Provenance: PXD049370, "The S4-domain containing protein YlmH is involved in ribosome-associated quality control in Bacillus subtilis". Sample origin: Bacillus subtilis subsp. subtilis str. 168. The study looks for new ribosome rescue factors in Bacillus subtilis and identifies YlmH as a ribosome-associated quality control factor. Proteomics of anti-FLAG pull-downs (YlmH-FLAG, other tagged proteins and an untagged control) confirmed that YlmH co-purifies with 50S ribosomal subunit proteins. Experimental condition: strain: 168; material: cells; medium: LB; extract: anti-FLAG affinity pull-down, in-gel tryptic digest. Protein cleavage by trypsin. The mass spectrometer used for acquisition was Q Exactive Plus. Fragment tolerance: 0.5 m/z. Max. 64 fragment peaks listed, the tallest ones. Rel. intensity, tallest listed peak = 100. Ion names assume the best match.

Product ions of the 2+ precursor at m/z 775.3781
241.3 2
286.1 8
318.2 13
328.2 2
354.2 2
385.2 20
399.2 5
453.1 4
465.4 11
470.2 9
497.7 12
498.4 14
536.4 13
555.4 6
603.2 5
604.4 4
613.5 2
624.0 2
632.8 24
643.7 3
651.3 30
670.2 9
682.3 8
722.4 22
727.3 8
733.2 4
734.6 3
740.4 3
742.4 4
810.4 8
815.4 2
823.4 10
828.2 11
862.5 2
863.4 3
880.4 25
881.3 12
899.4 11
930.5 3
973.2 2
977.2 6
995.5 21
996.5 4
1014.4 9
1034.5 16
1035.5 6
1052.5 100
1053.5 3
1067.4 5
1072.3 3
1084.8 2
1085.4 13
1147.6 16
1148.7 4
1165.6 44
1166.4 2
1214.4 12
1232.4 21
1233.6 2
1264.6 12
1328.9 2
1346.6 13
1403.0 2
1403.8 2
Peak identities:
b3	286.1
y3	318.2
b4	385.2
y4	465.4
a5	470.2
b5 or y10 2+	498.4
y5	536.4
b6	555.4
y13 2+	632.8
y6	651.3
b7	670.2
y14 2+	682.3
y7	722.4
b8	727.3
b9-H2O	810.4
y8	823.4
y9-H2O	862.5
y9-NH3	863.4
y9	880.4
y9 isotope	881.3
b10	899.4
y10	995.5
b11	1014.4
y11-H2O	1034.5
y11	1052.5
y11 isotope	1053.5
b12	1085.4
y12-H2O	1147.6
y12-H2O isotope	1148.7
y12	1165.6
y12 isotope	1166.4
y13	1264.6
b14	1346.6
Candidate sequences:
* DAVVLGDGTADAFNGK, 0.99
Modifications: none
Elemental formula: C66H104N18O25
Theoretical neutral mass: 1548.7420 Da
Matched intensity: 79%
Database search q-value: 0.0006
Protein match: 23S rRNA (guanosine(2553)-2'-O)-methyltransferase RlmP (rlmP, P94538)
Position in protein: 131-146
Observed mass: 1548.742 Da
Cleavage: one end was not made by the enzyme
Residues whose order the peaks leave open: D1-A2, G15-K16